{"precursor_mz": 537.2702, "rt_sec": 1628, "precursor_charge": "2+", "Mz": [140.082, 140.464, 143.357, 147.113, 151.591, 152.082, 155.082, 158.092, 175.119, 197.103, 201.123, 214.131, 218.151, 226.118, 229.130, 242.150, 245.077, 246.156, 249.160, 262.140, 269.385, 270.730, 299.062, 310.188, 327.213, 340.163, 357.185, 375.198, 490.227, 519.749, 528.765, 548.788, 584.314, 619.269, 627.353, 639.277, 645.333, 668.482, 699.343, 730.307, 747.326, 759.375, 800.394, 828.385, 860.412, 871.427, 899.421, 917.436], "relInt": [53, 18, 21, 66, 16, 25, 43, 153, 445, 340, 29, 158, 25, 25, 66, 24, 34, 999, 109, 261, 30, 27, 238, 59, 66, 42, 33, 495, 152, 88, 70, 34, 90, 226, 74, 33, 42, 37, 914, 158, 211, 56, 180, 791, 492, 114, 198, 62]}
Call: GRLQEDEAR (confidence 0.99)
Share of listed intensity explained: 81%; Cleavages seen: 7 of 8; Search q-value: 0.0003; Measured neutral mass: 1072.526 Da; Residues the ladder does not order: G1-R2
Peak annotations: 246.156 -> y2, 699.343 -> b6, 828.385 -> b7, 375.198 -> y3, 860.412 -> y7, 175.119 -> y1, 197.103 -> b2-NH3, 619.269 -> y5, 747.326 -> y6, 899.421 -> b8, 800.394 -> a7, 214.131 -> b2, 730.307 -> y6-NH3, 158.092 -> y1-NH3, 490.227 -> y4, 871.427 -> a8, 584.314 -> b5, 327.213 -> b3, 229.130 -> y2-NH3, 310.188 -> b3-NH3, 245.077 -> ED internal, 357.185 -> y3-H2O, 242.150 -> LQ internal

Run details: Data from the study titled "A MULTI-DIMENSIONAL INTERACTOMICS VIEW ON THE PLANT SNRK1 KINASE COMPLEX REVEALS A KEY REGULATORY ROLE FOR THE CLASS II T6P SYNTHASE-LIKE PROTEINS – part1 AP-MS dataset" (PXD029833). Sample from Arabidopsis thaliana. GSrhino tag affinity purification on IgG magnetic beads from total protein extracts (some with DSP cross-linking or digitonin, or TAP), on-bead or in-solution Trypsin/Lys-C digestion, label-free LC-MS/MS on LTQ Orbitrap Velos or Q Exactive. The protease here was trypsin.